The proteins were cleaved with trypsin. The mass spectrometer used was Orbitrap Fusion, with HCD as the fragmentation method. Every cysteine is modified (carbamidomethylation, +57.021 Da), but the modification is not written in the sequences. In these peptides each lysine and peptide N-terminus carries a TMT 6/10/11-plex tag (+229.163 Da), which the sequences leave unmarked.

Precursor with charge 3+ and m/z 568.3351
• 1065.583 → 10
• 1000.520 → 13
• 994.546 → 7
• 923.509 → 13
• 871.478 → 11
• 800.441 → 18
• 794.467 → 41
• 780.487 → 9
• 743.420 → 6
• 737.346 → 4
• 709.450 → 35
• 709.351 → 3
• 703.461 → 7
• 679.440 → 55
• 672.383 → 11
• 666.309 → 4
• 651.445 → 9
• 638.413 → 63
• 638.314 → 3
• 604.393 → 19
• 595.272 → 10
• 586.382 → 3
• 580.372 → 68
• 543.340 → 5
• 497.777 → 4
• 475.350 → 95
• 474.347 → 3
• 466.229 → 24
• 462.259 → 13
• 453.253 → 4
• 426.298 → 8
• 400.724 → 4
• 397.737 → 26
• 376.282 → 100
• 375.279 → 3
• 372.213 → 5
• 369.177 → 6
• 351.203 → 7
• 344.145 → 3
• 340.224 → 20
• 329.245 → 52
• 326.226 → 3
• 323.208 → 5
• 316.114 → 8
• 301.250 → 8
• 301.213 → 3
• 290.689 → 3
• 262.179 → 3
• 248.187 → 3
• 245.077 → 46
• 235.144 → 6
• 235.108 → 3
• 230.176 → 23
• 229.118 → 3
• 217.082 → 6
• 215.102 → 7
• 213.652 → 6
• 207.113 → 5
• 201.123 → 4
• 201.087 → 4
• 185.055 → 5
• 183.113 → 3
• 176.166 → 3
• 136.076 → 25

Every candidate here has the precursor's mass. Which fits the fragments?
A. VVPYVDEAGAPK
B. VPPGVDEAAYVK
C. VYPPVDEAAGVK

VPPGVDEAAYVK, candidate B.

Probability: 99%
Explained peaks:
- Y immonium, 136.076
- int EA, 201.087
- int AY-28, 207.113
- int VD, 215.102
- int DE-28, 217.082
- int AY, 235.108
- int DE, 245.077
- a1, 301.250
- int DEA, 316.114
- b1, 329.245
- int VDE, 344.145
- int PPGV, 351.203
- int PGVD, 369.177
- y1, 376.282
- b2, 426.298
- y2, 475.350
- b4, 580.372
- y3, 638.413
- a5, 651.445
- b5, 679.440
- y4, 709.450
- y5, 780.487
- b6, 794.467
- b7, 923.509
- b8, 994.546
- b9, 1065.583